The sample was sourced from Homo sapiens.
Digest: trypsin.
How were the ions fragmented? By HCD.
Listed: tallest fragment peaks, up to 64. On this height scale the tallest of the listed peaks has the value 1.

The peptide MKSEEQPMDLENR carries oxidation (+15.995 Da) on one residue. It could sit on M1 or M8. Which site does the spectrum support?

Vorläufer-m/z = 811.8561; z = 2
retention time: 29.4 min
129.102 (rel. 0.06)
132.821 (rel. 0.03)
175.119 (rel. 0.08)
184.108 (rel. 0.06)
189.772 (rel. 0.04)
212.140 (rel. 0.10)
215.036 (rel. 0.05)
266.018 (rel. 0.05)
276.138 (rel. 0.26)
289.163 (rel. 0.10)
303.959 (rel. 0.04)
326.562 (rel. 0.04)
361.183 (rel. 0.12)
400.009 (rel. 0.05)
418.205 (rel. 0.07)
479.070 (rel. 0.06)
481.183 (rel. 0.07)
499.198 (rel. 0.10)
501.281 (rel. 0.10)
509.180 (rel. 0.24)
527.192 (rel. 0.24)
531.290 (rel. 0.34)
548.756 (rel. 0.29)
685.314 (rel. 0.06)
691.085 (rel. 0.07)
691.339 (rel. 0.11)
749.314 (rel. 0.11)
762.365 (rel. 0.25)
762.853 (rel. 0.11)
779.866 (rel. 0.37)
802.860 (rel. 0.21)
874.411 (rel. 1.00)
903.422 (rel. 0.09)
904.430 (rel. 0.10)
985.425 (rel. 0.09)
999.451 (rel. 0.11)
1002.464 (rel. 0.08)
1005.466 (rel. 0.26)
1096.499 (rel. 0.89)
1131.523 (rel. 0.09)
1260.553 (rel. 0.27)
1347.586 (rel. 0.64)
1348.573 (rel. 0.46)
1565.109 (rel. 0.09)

Position of the modification: M1. Written out: M[Oxidation]KSEEQPMDLENR. M1 accounts for y7 at 874.411, y10 at 1260.553 and y11 at 1347.586, which M8 cannot do.

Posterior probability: 90%
Fragment assignments: [(874.411, "y7"), (1347.586, "y11"), (779.866, "prec-CH4SO²⁺"), (531.290, "y4"), (1260.553, "y10"), (276.138, "b2"), (802.860, "prec-H2O²⁺"), (749.314, "b6"), (212.140, "b2-CH4SO"), (289.163, "y2"), (175.119, "y1"), (1002.464, "y8"), (418.205, "y3"), (685.314, "b6-CH4SO")]